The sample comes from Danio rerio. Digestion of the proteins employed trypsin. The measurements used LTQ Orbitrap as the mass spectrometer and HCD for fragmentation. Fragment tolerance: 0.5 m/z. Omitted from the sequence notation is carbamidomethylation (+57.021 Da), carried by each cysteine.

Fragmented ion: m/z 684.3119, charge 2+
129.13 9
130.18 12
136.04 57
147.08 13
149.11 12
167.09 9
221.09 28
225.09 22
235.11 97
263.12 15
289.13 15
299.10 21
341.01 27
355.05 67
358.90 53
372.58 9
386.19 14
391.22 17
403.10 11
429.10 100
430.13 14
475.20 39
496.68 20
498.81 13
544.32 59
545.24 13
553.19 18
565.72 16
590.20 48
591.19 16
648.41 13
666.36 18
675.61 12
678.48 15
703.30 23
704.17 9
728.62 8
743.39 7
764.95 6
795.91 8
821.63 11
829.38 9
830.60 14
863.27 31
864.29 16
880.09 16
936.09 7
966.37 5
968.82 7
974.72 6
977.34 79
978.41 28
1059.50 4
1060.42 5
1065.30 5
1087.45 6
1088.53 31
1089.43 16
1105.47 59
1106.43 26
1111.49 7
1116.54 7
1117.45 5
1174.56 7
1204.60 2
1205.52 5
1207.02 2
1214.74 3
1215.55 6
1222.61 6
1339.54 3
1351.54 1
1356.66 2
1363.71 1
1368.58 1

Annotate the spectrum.
289.13 -> y2 +NR; 475.20 -> y3 +W; 590.20 -> y4 +D; 703.30 -> y5 +I; 863.27 -> y6 +C; 977.34 -> y7 +N; 1105.47 -> y8 +Q; 553.19 -> y8²⁺; 1204.60 -> y9 +V; 263.12 -> b2 +YV; 391.22 -> b3 +Q; 1087.45 -> y8-H2O; 544.32 -> y8-H2O²⁺; 235.11 -> a2; 591.19 -> y4 13C; 704.17 -> y5 13C; 864.29 -> y6 13C; 978.41 -> y7 13C; 1106.43 -> y8 13C

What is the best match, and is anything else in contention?
- YVQNCIDWNR [0.99]